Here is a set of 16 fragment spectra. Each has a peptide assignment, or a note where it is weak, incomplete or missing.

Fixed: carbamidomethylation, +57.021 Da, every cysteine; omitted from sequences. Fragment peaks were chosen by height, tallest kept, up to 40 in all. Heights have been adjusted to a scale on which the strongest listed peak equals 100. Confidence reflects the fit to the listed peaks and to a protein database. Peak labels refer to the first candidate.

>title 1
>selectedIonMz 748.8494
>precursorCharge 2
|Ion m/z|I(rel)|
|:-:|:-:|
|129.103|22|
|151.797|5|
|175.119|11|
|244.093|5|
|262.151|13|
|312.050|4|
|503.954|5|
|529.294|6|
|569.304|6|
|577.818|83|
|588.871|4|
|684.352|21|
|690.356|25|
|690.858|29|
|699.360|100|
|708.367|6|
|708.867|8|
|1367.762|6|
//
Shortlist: unassigned
Observed mass: 1495.684 Da

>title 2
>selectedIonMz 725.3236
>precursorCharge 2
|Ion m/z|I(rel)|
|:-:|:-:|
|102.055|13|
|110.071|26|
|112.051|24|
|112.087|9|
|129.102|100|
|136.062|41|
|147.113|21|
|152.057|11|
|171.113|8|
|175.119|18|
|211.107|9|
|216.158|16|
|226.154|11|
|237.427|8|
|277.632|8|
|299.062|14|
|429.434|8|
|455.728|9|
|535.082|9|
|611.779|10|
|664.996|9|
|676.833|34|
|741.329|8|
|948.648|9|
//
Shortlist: no peptide assigned
Observed mass: 1448.633 Da

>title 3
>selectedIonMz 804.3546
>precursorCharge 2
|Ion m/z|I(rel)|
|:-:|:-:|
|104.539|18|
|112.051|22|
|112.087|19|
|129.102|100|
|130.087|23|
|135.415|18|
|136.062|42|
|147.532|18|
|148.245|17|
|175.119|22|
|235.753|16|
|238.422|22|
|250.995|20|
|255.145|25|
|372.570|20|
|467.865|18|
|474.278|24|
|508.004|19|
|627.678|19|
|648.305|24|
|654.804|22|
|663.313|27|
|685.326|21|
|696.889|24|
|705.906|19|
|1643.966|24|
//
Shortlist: unknown
Observed mass: 1606.695 Da

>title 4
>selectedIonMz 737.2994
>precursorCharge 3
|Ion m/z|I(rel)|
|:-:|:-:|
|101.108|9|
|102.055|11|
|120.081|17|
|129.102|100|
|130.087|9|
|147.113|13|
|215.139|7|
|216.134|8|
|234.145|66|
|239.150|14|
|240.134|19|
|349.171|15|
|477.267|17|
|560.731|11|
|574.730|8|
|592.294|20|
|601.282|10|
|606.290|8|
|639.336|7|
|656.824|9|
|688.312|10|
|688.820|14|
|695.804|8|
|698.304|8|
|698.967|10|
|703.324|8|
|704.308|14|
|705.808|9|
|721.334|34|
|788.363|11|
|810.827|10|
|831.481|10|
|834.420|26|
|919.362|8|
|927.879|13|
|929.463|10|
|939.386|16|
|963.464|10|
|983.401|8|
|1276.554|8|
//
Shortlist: unassigned
Observed mass: 2208.876 Da

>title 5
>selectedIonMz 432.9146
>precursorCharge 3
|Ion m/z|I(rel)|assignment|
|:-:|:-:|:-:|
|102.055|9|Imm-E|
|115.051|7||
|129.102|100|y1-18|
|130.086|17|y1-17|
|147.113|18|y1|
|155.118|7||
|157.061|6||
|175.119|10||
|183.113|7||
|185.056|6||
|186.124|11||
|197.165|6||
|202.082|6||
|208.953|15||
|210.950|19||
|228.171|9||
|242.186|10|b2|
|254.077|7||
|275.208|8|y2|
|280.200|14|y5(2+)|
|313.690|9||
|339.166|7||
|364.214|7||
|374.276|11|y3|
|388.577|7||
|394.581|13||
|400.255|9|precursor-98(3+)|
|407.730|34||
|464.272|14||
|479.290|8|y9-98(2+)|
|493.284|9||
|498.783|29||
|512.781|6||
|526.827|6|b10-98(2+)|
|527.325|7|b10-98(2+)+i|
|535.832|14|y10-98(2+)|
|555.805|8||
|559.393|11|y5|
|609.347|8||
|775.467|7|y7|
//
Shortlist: {"KLS[Phospho]LSEGKVKK": "good, 90%", "KLSLS[Phospho]EGKVKK": "speculative, 10%"}
Theoretical neutral mass: 1295.7214 Da; Organism: Homo sapiens; Observed mass: 1295.722 Da; Order not shown by the fragments: K1-L2, S3-L4, S5-E6, G7-K8

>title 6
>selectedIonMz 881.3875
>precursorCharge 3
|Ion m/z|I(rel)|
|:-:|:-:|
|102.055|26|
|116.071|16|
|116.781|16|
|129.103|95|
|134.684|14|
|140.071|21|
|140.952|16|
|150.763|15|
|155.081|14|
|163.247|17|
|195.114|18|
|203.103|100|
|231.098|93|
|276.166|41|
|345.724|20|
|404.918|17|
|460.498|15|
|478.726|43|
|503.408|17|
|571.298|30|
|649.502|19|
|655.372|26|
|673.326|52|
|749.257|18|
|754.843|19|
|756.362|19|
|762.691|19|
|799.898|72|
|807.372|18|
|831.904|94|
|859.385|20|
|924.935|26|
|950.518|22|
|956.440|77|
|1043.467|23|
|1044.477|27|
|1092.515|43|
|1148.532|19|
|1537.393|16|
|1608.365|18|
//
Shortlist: unidentified
Observed mass: 2641.141 Da

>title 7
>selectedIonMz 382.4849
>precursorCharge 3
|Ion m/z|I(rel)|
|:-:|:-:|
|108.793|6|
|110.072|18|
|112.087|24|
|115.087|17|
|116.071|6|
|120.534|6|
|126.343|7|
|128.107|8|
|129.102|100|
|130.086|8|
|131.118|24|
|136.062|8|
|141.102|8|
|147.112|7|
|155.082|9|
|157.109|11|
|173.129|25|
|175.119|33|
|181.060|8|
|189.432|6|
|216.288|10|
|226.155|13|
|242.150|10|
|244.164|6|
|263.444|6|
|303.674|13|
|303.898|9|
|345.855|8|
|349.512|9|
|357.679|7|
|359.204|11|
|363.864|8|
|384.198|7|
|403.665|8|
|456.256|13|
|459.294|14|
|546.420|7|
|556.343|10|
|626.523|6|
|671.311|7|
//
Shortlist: none found
Observed mass: 1144.433 Da

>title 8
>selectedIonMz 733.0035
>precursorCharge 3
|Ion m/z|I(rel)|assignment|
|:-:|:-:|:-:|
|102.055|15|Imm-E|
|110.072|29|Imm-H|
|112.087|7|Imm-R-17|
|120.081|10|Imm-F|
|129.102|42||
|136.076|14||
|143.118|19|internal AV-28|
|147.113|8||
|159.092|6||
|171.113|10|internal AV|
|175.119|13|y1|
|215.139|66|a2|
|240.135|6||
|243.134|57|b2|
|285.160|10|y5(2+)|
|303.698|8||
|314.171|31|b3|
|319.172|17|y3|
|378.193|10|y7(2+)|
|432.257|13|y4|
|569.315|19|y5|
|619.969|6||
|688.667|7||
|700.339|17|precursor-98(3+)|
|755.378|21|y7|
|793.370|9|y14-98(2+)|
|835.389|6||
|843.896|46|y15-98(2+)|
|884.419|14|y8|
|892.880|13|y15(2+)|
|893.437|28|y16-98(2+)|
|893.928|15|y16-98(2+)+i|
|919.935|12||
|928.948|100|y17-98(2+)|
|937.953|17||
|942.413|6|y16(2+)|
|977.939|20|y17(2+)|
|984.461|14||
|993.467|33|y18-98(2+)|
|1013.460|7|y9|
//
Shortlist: {"LEAVTARS[Phospho]FEEEGEHLGSR": "good, 95%"}
Theoretical neutral mass: 2195.9848 Da; Organism: Homo sapiens; Observed mass: 2195.989 Da; Order not shown by the fragments: L1-E2, T5-E10, G13-E14, G17-S18

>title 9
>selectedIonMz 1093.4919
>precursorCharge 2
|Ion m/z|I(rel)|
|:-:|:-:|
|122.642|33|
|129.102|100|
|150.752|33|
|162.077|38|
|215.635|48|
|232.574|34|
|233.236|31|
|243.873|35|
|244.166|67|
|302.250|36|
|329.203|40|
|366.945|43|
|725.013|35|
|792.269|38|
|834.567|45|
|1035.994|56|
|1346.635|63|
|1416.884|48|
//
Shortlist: unassigned
Observed mass: 2184.969 Da

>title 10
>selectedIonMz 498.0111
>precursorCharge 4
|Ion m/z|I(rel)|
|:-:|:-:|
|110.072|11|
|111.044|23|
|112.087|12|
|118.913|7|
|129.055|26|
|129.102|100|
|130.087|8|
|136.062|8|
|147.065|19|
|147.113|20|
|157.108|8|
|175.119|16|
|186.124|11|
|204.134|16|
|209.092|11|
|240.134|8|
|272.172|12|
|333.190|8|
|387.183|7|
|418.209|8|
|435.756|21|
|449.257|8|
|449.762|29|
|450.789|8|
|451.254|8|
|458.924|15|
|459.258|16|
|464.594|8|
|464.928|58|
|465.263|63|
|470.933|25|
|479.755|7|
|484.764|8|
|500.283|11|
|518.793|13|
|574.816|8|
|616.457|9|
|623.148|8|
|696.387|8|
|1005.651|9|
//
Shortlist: no confident match
Observed mass: 1988.015 Da

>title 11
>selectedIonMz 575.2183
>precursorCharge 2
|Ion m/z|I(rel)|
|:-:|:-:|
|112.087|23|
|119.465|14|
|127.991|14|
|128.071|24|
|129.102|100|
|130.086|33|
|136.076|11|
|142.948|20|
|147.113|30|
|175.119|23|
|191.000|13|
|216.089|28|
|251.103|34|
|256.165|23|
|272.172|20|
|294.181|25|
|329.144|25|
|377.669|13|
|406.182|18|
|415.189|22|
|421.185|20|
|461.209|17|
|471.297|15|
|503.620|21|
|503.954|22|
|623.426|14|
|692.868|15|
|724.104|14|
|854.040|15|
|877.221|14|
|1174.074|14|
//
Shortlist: none found
Observed mass: 1148.422 Da

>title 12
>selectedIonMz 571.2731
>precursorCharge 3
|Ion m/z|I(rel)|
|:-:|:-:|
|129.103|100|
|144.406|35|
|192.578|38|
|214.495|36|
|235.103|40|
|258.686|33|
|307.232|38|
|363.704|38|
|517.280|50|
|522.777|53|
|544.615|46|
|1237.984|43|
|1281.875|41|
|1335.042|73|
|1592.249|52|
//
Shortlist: unidentified
Observed mass: 1710.797 Da

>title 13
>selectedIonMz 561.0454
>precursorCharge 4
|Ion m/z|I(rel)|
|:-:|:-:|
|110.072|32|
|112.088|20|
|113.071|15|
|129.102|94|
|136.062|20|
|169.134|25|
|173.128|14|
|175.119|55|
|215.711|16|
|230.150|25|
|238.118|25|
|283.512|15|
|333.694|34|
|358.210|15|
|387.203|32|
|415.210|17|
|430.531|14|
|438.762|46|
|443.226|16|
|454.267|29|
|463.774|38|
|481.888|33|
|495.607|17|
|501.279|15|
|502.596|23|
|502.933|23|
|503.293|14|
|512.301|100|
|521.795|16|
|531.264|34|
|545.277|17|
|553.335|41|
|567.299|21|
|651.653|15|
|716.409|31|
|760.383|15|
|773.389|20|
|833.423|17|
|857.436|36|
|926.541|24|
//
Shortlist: unidentified
Observed mass: 2240.152 Da

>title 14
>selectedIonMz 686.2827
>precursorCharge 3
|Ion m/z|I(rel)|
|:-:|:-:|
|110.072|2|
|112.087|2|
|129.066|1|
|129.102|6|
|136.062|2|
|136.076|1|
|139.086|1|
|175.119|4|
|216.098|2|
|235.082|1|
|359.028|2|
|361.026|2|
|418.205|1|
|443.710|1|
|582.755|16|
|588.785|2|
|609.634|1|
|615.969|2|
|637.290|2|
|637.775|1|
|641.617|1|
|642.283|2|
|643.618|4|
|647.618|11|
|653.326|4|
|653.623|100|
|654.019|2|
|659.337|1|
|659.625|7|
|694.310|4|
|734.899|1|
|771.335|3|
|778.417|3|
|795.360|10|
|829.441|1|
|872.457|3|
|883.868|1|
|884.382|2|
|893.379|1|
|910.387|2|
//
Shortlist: unassigned
Observed mass: 2055.826 Da

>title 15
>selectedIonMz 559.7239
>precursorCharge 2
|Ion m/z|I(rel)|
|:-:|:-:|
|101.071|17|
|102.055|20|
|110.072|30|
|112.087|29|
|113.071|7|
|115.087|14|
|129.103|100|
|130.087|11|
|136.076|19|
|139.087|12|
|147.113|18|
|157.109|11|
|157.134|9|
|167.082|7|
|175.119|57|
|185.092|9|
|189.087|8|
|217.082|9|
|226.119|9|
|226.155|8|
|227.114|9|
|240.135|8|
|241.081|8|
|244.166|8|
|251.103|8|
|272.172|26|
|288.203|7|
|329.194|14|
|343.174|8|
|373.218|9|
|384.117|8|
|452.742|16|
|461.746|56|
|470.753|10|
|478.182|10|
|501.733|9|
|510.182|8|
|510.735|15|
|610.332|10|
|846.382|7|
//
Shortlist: not identified
Observed mass: 1117.433 Da

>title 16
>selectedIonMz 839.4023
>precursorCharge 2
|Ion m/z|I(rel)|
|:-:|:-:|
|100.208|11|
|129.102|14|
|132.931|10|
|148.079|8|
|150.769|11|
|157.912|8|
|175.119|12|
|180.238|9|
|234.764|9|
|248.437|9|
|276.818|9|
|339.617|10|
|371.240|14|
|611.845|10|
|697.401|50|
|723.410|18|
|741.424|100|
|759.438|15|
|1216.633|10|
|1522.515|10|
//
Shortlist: none found
Observed mass: 1676.790 Da

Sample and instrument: The specimen is from Homo sapiens. Urea lysis, reduction and alkylation, Lys-C/trypsin digestion, C18 desalting, TMT 6-plex labelling, IMAC phosphopeptide enrichment; nano-LC C18 90 min gradient, Q Exactive HF, top-10 data-dependent acquisition. The mass spectrometer was Q Exactive HF.